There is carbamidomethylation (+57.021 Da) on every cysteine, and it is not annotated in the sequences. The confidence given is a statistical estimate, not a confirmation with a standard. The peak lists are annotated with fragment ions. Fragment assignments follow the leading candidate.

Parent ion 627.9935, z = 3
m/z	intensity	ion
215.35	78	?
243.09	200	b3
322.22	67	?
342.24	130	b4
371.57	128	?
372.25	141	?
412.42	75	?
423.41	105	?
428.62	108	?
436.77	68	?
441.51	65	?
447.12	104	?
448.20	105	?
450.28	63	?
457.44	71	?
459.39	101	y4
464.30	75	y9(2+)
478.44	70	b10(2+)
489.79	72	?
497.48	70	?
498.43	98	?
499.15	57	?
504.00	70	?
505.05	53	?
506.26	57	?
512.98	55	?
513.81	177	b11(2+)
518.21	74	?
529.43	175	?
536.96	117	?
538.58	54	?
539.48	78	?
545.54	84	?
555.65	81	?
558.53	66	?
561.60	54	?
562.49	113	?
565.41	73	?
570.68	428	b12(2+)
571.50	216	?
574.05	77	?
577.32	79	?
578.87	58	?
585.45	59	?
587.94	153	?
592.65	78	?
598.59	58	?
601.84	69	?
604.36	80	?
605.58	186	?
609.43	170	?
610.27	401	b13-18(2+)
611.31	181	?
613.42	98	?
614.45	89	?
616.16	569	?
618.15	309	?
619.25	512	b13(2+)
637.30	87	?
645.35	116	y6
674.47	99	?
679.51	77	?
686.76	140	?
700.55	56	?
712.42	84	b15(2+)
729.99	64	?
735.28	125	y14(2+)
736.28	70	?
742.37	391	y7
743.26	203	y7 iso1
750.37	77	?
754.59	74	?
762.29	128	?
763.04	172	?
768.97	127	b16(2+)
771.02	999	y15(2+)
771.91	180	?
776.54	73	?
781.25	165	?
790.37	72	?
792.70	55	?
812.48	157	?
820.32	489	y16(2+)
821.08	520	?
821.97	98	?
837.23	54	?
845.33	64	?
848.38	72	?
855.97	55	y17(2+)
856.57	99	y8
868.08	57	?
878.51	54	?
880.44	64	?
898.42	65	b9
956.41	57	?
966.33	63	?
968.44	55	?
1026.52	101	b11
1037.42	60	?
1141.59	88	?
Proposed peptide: NGAVADKLEGANPADLAQK
Estimated confidence: near certain
Alternative assignments: nothing close
PTMs: none; Molecular formula: C79H132N24O29; Theoretical neutral mass: 1880.9592 Da; Precursor mass error: -0.3 ppm; Intensity explained: 37%; Bonds covered: 11 of 18; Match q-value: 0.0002; Protein match: Thioredoxin domain-containing protein (KP509_32G070700, A0A8T2QUI4); Position in protein: 83-101; Observed mass: 1880.959 Da; Residues the ladder does not order: N1-G2, D6-E9, A14-D15, A17-K19

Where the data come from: Sample origin: Ceratopteris richardii. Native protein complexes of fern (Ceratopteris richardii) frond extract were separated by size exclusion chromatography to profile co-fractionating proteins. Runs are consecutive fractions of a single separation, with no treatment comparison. Recorded for this sample: run type: fraction series; material: frond extract; extract: native extract, size exclusion chromatography. Proteolysis was carried out with trypsin. The measurements were made on Orbitrap Fusion. MS2 resolution: low (0.5 m/z tolerance).